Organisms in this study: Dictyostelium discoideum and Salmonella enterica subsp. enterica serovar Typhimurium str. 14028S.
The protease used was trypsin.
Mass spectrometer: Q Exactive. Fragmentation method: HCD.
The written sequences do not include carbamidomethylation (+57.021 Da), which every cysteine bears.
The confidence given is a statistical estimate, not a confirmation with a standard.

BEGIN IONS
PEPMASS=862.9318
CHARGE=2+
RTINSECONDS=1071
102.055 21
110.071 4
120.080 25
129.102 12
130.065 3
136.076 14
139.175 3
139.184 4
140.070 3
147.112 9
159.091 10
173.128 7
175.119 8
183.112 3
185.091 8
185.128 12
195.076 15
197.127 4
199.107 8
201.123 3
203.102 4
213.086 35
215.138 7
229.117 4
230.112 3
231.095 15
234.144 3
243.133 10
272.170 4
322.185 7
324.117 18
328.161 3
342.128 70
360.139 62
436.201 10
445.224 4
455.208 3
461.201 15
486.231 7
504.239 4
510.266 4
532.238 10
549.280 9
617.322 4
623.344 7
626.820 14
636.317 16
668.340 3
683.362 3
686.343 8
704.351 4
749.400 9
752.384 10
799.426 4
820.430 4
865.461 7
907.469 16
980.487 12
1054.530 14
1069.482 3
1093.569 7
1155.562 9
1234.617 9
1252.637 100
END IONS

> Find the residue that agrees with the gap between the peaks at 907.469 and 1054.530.
The interval measures 147.061 and matches phenylalanine (F), residue mass 147.068.

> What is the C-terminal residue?
K = lysine.

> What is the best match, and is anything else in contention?
ETEIPTFSALSISDSK
How sure: near certain, 99%

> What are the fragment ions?
102.055	a1+
120.080	imm. F
129.102	y1-H2O+
147.112	y1+
173.128	LS-CO internal
183.112	LS-H2O internal
185.128	AL internal
199.107	PT internal
201.123	LS internal
203.102	a2+
213.086	b2-H2O+
215.138	EI-CO internal
231.095	b2+
234.144	y2+
243.133	EI internal
342.128	b3-H2O+
360.139	b3+
436.201	y4+
455.208	b4-H2O+
504.239	PTFSA internal
549.280	y5+
617.322	PTFSAL internal
626.820	y12++
636.317	y6+
683.362	y13++
749.400	y7+
820.430	y8+
907.469	y9+
1054.530	y10+
1234.617	y12-H2O+
1252.637	y12+

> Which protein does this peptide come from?
Poly [ADP-ribose] polymerase (adprt1B, Q54X55, Dictyostelium discoideum), residues 241 to 256 (shared; other genes: 1).